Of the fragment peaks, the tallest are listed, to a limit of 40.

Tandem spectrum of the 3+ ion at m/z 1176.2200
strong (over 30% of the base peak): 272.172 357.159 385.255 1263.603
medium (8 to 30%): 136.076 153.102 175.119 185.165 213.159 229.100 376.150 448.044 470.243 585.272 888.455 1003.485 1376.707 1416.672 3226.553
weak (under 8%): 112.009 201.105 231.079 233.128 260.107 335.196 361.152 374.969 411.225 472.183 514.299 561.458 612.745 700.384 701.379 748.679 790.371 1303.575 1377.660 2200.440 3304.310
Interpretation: VIESVSSDGHEYIYVDPMQLPYDSTWELPR selected as M+1 (0.85)
Mods: none
Molecular formula: C159H233N37O52S
Bond coverage: 13 of 29
Observed mass: 3525.638 Da (M+1 peak)
Order not fixed by the main ion series: V1-I2, E3-Y12, V15-Q19, P21-Y22, S24-T25
Fragment matches: 136.076 = imm Y; 175.119 = y1; 185.165 = a2; 201.105 = internal-PM-CO; 213.159 = b2; 229.100 = internal-PM; 260.107 = internal-MQ; 272.172 = y2; 357.159 = internal-PMQ; 376.150 = internal-PYD; 385.255 = y3; 411.225 = b4-H2O; 470.243 = internal-PMQL; 472.183 = internal-DPMQ; 514.299 = y4; 700.384 = y5; 790.371 = b14++; 888.455 = y7; 1003.485 = y8; 1263.603 = y10; 1303.575 = b12; 1376.707 = y11; 1416.672 = b13

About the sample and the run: Sample species: Homo sapiens. The digest was prepared with trypsin. Fragment ions were generated by HCD.